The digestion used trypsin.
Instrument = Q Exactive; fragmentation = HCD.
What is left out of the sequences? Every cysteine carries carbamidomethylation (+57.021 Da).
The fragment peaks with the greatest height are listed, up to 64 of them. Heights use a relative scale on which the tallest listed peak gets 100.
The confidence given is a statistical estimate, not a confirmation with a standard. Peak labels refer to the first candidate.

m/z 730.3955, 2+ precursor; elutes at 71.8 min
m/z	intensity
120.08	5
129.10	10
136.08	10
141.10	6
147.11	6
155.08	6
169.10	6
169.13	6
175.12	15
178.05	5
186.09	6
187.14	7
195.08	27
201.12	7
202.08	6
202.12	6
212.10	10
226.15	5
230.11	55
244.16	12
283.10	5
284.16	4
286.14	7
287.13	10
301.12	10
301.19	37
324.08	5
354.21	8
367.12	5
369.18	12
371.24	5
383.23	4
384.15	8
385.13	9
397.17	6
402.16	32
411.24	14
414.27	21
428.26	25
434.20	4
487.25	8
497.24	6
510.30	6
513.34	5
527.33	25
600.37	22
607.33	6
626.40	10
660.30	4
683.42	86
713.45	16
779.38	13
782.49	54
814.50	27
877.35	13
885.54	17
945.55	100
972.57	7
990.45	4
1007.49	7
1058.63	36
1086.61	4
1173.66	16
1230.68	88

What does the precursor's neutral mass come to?
The expression (m/z − 1.00728) × 2 evaluates to 1458.776 Da.

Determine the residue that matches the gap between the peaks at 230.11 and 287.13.
A difference of 57.02 is observed; it matches glycine (G), residue mass 57.02.

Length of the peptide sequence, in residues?
A total of 14 residues.

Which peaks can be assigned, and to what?
y1 at 175.12, y3 at 371.24, y4 at 428.26, y5 at 527.33, y6 at 626.40, y7 at 683.42, y8 at 782.49, y9 at 945.55, y10 at 1058.63, y11 at 1173.66, y12 at 1230.68, b2 at 230.11, b3 at 287.13, b4 at 402.16, y3-NH3 at 354.21, y4-NH3 at 411.24, y5-NH3 at 510.30, y12-NH3++ at 607.33, b2-H2O at 212.10, b4-H2O at 384.15, b4-NH3 at 385.13, b5-H2O at 497.24, b6-H2O at 660.30, a2 at 202.12, int(GP) at 155.08, int(QG) at 186.09, int(GDI) at 286.14, int(QGD) at 301.12, immonium Y at 136.08

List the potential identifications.
- TQGDIYVGVVGPVR (99%)